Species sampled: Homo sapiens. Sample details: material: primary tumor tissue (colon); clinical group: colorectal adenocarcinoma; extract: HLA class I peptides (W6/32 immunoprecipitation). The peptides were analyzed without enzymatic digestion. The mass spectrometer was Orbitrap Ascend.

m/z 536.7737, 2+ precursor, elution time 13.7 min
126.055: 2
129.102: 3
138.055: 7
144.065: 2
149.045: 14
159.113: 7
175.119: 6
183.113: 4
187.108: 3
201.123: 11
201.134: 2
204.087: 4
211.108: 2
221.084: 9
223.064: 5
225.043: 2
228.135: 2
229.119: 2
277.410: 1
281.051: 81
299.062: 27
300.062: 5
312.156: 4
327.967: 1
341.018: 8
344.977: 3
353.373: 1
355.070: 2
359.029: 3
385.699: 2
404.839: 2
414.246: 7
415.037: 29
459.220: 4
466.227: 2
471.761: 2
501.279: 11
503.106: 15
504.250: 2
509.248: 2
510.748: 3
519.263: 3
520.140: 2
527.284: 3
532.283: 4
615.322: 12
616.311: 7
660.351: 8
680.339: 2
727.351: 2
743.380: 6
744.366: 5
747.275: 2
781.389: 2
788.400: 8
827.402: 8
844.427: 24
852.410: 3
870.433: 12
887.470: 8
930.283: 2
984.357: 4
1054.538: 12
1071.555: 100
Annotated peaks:
| m/z | ion |
|---|---|
| 175.119 | y1 +R |
| 414.246 | y4 +PAA |
| 501.279 | y5 +S |
| 615.322 | y6 +N |
| 743.380 | y7 +Q |
| 844.427 | y8 +T |
| 229.119 | b2 +EV |
| 211.108 | b2-H2O |
| 312.156 | b3-H2O |
| 201.123 | a2 |
Shortlist:
* EVTQNSPAAR (0.99)
Theoretical neutral mass: 1071.5309 Da; Mass error: +1.8 ppm; Explained intensity: 16%; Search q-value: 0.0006; Protein match: Neuroblast differentiation-associated protein AHNAK (AHNAK, Q09666); Taxon: Homo sapiens